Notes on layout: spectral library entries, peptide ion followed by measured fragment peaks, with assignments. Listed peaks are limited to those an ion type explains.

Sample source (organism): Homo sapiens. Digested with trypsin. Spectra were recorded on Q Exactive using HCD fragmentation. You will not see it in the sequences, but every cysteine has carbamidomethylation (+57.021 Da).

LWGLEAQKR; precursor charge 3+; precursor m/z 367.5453
159.091, 100.00 (imm W)
175.119, 70.25 (y1)
272.175, 36.29 (a2)
307.174, 28.27 (y5-18^2)
372.722, 16.51 (y6^2)
401.232, 85.83 (y7^2)
431.272, 21.74 (y3)
485.759, 27.48 (y8-17^2)
494.272, 17.03 (y8^2)
502.308, 67.09 (y4)
631.351, 96.47 (y5)
801.456, 41.33 (y7)
Est. probability: 0.99

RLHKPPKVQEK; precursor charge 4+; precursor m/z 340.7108
110.072, 33.33 (imm H)
112.087, 7.19 (imm R-17)
129.102, 100.00 (y1-18)
130.086, 9.50 (y1-17)
147.113, 9.58 (y1)
204.129, 8.26 (b3^2)
226.155, 9.35 (int KP)
242.197, 10.75 (a2)
253.164, 5.44 (b2-17)
258.145, 5.71 (y2-18)
266.161, 6.23 (int HK)
268.176, 37.79 (b4^2)
270.192, 16.97 (b2)
275.832, 7.41 (y7^3)
316.703, 7.95 (b5^2)
323.207, 8.58 (int KPP)
364.718, 24.43 (y6^2)
379.256, 18.27 (a3)
386.203, 6.46 (y3-18)
387.186, 9.99 (y3-17)
389.240, 6.63 (b3-18)
390.224, 4.63 (b3-17)
407.251, 26.15 (b3)
413.245, 42.75 (y7^2)
503.282, 13.29 (y4)
535.345, 8.85 (b4)
631.375, 7.42 (y5)
679.378, 4.68 (int PPKVQE)
728.429, 28.64 (y6)
Est. probability: 0.99

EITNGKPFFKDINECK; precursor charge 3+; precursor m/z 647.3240
120.081, 30.27 (imm F)
129.102, 90.97 (y1-18)
130.086, 13.37 (y1-17)
133.043, 10.72 (imm C(cam))
147.113, 22.01 (y1)
186.124, 22.53 (int GK)
215.139, 100.00 (a2)
216.098, 16.78 (int TN)
225.123, 9.80 (b2-18)
243.133, 13.33 (b2)
307.143, 26.54 (y2)
326.170, 9.33 (b3-18)
550.226, 11.11 (y4)
641.321, 8.11 (precursor-18^3)
649.316, 23.19 (y10^2)
663.311, 9.73 (y5)
741.875, 10.97 (y12^2)
778.335, 22.00 (y6)
849.424, 22.28 (y14^2)
906.441, 7.96 (y7)
1297.625, 24.88 (y10)
Est. probability: 0.99

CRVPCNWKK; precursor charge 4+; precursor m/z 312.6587
112.087, 9.85 (imm R-17)
129.103, 75.54 (y1-18)
130.087, 34.01 (y1-17)
133.044, 13.43 (a1)
147.113, 33.69 (y1)
159.073, 23.95 (b2^2)
159.092, 18.98 (imm W)
230.096, 14.73 (int PC-28)
258.091, 28.47 (int PC)
275.080, 10.74 (int CN)
275.209, 13.15 (y2)
300.113, 100.00 (b2-17)
317.139, 91.31 (b2)
368.184, 11.30 (y5^2)
372.134, 21.56 (int PCN)
388.212, 14.29 (a3)
399.182, 20.81 (b3-17)
416.208, 15.98 (b3)
416.711, 41.43 (y6^2)
461.288, 9.09 (y3)
575.330, 11.13 (y4)
735.362, 26.88 (y5)
Est. probability: 0.99

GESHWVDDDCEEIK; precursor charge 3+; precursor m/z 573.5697
110.071, 24.90 (imm H)
129.102, 36.47 (y1-18)
130.086, 45.43 (y1-17)
133.043, 33.18 (imm C(cam))
147.112, 83.74 (y1)
159.076, 93.26 (a2)
159.091, 68.70 (imm W)
187.071, 56.05 (b2)
203.066, 15.99 (int DD-28)
225.098, 100.00 (int SH)
231.061, 31.32 (int DD)
260.196, 60.35 (y2)
290.080, 16.86 (int CE)
371.227, 32.01 (y3-18)
389.239, 16.11 (y3)
411.175, 53.08 (int SHW)
419.122, 32.57 (int CEE)
500.272, 19.18 (y4-18)
510.242, 15.75 (int SHWV)
518.280, 46.97 (y4)
569.246, 18.48 (a5)
597.239, 41.41 (b5)
678.310, 73.63 (y5)
696.308, 40.58 (b6)
793.336, 41.67 (y6)
811.335, 16.96 (b7)
908.362, 43.85 (y7)
1023.388, 41.72 (y8)
1308.542, 16.16 (y10)
Est. probability: 0.99

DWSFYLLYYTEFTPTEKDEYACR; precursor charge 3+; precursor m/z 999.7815
136.076, 32.32 (imm Y)
159.092, 12.34 (imm W)
235.108, 11.77 (int SF)
249.160, 12.82 (int YL-28)
274.118, 88.43 (a2)
277.154, 21.70 (int YL)
284.103, 30.18 (b2-18)
302.113, 66.41 (b2)
371.135, 50.93 (b3-18)
389.145, 25.20 (b3)
390.238, 13.43 (int YLL)
398.171, 21.95 (int SFY)
511.255, 12.57 (int SFYL)
518.204, 23.75 (b4-18)
569.250, 11.57 (y4)
634.781, 28.56 (y10^2)
685.305, 12.76 (y11^2)
698.291, 21.69 (y5)
699.282, 15.19 (b5)
813.320, 14.20 (y6)
873.885, 21.07 (y14^2)
941.413, 15.75 (y7)
955.416, 29.17 (y15^2)
1036.951, 46.07 (y16^2)
1093.490, 28.64 (y17^2)
1150.031, 19.71 (y18^2)
1231.566, 20.45 (y19^2)
1268.557, 100.00 (y10)
1348.620, 14.81 (y21^2)
1369.606, 34.89 (y11)
1516.674, 25.59 (y12)
1645.711, 13.60 (y13)
1746.765, 17.03 (y14)
Est. probability: 0.99